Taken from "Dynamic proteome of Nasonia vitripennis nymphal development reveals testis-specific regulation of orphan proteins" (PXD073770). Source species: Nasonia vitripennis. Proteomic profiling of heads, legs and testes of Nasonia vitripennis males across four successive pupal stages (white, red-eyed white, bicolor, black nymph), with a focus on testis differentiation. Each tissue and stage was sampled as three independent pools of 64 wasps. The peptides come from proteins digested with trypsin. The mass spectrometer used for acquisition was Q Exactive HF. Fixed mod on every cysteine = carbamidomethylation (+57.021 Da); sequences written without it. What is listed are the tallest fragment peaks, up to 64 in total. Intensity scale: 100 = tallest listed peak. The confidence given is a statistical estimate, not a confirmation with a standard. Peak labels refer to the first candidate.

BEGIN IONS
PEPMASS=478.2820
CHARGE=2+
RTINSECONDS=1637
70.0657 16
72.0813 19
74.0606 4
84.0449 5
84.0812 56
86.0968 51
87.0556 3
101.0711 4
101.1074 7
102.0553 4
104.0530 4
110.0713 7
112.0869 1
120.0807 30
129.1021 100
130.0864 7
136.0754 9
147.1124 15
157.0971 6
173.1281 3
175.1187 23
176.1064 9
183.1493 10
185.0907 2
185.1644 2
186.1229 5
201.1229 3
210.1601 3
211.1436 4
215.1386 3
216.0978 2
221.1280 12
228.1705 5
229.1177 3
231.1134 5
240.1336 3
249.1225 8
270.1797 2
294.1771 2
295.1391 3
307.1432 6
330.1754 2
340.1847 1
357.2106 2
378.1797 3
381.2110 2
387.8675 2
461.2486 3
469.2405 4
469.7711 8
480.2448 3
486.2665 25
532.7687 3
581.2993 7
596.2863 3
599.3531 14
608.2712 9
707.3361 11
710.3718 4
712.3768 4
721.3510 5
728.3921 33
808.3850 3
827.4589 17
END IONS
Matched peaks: 70.0657 is immonium P, 72.0813 is immonium V, 84.0449 is immonium E-H2O, 84.0812 is immonium K-NH3, 86.0968 is immonium L/I, 101.1074 is a(1), 102.0553 is immonium E, 112.0869 is immonium R-NH3, 175.1187 is y(1), 210.1601 is b(2)-H2O, 211.1436 is b(2)-NH3, 228.1705 is b(2), 340.1847 is b(3)-NH3, 357.2106 is b(3), 469.2405 is y(4)-NH3, 469.7711 is p-NH3^2+, 486.2665 is y(4), 599.3531 is y(5), 728.3921 is y(6), 827.4589 is y(7)
Candidates:
1) KVELPVDR, very high, 99%
PTMs: none | Molecular formula: C42H74N12O13 | Mass error: -0.4 ppm | Matched intensity: 47% | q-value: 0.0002 | Order not fixed by the main ion series: P5-D7